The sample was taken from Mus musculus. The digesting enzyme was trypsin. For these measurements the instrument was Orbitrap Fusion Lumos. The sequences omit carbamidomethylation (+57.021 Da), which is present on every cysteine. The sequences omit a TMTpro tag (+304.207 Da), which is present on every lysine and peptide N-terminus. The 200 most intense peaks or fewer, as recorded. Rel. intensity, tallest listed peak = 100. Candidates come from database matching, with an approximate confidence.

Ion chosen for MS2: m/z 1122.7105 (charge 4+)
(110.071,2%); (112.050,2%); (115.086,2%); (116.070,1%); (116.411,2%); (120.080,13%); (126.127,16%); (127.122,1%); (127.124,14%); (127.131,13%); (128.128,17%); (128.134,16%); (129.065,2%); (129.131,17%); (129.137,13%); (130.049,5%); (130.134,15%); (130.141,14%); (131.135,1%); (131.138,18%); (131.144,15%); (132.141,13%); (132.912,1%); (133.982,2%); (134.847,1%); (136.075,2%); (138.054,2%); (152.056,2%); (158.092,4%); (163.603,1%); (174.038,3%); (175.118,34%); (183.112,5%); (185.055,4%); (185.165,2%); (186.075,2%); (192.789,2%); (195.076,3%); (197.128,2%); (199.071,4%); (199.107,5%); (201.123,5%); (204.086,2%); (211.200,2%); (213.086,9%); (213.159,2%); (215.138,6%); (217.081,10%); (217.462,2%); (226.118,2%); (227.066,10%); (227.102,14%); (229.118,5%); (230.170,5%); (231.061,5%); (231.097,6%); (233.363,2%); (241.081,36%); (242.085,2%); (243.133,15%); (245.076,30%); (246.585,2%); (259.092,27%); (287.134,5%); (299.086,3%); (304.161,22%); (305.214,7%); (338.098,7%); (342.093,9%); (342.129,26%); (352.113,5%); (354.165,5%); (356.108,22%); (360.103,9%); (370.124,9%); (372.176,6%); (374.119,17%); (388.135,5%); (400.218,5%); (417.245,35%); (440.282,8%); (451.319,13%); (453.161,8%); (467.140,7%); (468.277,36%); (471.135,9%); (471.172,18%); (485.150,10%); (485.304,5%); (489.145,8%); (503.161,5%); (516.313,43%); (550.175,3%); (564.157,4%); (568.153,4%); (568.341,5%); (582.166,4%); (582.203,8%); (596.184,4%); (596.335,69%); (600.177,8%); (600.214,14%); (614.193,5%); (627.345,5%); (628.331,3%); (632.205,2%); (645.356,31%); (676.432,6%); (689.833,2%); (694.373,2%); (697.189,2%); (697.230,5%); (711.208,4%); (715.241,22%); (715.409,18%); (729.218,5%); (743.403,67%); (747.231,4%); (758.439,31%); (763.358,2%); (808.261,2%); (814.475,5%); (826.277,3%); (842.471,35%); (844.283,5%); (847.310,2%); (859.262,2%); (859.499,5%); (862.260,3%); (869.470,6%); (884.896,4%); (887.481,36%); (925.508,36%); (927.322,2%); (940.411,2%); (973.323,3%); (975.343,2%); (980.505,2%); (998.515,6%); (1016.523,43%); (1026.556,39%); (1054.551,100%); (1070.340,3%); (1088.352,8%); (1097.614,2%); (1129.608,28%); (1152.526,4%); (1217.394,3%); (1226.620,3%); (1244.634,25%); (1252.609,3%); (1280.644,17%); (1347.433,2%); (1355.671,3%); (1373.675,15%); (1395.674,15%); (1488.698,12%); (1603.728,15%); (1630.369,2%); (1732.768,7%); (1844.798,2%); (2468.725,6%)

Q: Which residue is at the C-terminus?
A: Residue: arginine (R).

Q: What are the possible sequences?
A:
* YQFVT[+79.9663]EPEDEEDEEDEEEEEDDEDLEELEVLER [0.99]

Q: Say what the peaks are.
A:
- imm(F), 120.080
- reporter ion, 126.127
- reporter ion, 127.122
- reporter ion, 127.124
- reporter ion, 127.131
- reporter ion, 128.128
- reporter ion, 128.134
- reporter ion, 129.131
- reporter ion, 129.137
- reporter ion, 130.134
- reporter ion, 130.141
- reporter ion, 131.135
- reporter ion, 131.138
- reporter ion, 131.144
- reporter ion, 132.141
- imm(Y), 136.075
- y1-NH3, 158.092
- y1, 175.118
- VL-CO internal, 185.165
- EP-CO internal, 199.107
- DL-CO internal, 201.123
- VL internal, 213.159
- LE-CO internal, 215.138
- ED-CO internal, 217.081
- ED-H2O internal, 227.066
- EP internal, 227.102
- DL internal, 229.118
- DD internal, 231.061
- EE-CO internal, 231.097
- EE-H2O internal, 241.081
- EE-H2O internal+i, 242.085
- LE internal, 243.133
- ED internal, 245.076
- EE internal, 259.092
- y2-NH3, 287.134
- y2, 304.161
- cleaved tag, 305.214
- EDD-H2O internal, 342.093
- PED internal, 342.129
- LEE-H2O internal, 354.165
- EDE-H2O internal, 356.108
- EDD internal, 360.103
- EEE-H2O internal, 370.124
- LEE internal, 372.176
- EDE internal, 374.119
- EEE internal, 388.135
- y3-NH3, 400.218
- y3, 417.245
- a1, 440.282
- b1, 468.277
- EPED internal, 471.172
- DEED internal, 489.145
- EDEE internal, 503.161
- y4, 516.313
- a2, 568.341
- b2, 596.335
- PEDEE internal, 600.214
- y5-H2O, 627.345
- y5-NH3, 628.331
- y5, 645.356
- PEDEED internal, 715.241
- a3, 715.409
- b3, 743.403
- y6, 758.439
- a4, 814.475
- b4, 842.471
- y7-H2O, 869.470
- y7, 887.481
- b5-H3PO4, 925.508
- y8-H2O, 998.515
- y8, 1016.523
- b6-H3PO4, 1054.551
- y9, 1129.608
- b6, 1152.526
- y10-H2O, 1226.620
- y10, 1244.634
- b8-H3PO4, 1280.644
- y11-H2O, 1355.671
- y11, 1373.675
- b9-H3PO4, 1395.674
- y12, 1488.698
- y13, 1603.728
- y14, 1732.768
- y15-NH3, 1844.798